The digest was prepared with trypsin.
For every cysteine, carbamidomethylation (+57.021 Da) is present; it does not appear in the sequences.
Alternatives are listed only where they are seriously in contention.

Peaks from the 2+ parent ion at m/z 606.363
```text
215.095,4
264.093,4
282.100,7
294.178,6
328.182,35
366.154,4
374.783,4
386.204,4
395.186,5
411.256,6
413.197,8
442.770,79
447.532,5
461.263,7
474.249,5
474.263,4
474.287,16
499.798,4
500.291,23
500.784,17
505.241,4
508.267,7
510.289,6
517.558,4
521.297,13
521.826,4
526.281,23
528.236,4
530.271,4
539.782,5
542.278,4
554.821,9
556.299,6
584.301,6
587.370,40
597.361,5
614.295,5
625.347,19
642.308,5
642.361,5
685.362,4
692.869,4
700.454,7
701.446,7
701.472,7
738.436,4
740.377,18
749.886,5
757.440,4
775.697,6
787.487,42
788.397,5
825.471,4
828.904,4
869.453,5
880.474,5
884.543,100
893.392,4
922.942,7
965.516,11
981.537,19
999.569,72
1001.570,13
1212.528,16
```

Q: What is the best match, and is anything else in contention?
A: LVDPSLIDVIK
Certainty: 99%

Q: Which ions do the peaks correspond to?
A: 328.18 = b3 | 411.26 = int PSLI | 413.20 = int DPSL | 442.77 = y8²⁺ | 474.29 = y4 | 500.29 = y9²⁺ | 526.28 = int PSLID | 587.37 = y5 | 597.36 = precursor-H2O²⁺ | 625.35 = b6 | 700.45 = y6 | 738.44 = b7 | 787.49 = y7 | 884.54 = y8 | 981.54 = y9-H2O | 999.57 = y9